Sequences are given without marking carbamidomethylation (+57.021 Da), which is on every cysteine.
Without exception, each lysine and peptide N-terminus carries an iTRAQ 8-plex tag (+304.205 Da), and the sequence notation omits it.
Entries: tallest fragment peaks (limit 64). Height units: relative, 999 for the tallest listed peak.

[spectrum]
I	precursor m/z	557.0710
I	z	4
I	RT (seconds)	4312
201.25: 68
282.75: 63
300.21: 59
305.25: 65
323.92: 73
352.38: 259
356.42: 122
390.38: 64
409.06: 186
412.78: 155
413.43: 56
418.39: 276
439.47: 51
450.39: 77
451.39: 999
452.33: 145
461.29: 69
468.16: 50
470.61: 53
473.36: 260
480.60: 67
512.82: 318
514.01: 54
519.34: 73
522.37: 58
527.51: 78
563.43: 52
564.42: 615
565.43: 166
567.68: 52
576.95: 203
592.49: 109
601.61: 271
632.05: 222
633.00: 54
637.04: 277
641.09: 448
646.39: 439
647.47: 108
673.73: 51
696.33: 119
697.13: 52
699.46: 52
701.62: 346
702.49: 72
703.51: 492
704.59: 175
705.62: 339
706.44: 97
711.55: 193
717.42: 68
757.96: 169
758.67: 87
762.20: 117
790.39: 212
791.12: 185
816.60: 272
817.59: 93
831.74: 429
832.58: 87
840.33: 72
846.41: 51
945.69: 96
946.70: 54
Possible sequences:
* LEVGLEQQAELM(ox)LK | very high, 99%
Mods: oxidation on M12
Elemental formula: C84[13C]14H169N23[15N]2O30S
Theoretical neutral mass: 2224.2598 Da
Matched intensity: 77%
Bond coverage: 12 of 13
Source protein: Dual E2 ubiquitin-conjugating enzyme/E3 ubiquitin-protein ligase BIRC6 (Birc6, A0A0G2JZ53)
Residues: 2661-2674
Order taken from the database: E2-V3
Matched peaks: 451.39 [y1], 564.42 [y2], 282.75 [y2++], 711.55 [y3], 356.42 [y3++], 412.78 [y4++], 512.82 [y6++], 576.95 [y7++], 641.09 [y8++], 705.62 [y9++], 762.20 [y10++], 790.39 [y11++], 418.39 [b1], 646.39 [b3], 703.51 [b4], 816.60 [b5], 945.69 [b6], 473.36 [b6++], 601.61 [b8++], 637.04 [b9++], 701.62 [b10++], 757.96 [b11++], 831.74 [b12++], 632.05 [y8-H2O++], 592.49 [b8-H2O++], 390.38 [a1], 519.34 [a2], 452.33 [y1 M+1], 565.43 [y2 M+1], 647.47 [b3 M+1], 704.59 [b4 M+1], 817.59 [b5 M+1], 946.70 [b6 M+1]

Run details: Species sampled: Rattus rattus. The proteins were cleaved with trypsin. The peptide ions were fragmented by CID; the mass spectrometer was LTQ Orbitrap Velos. Low-resolution MS/MS; allow 0.5 m/z on fragment masses.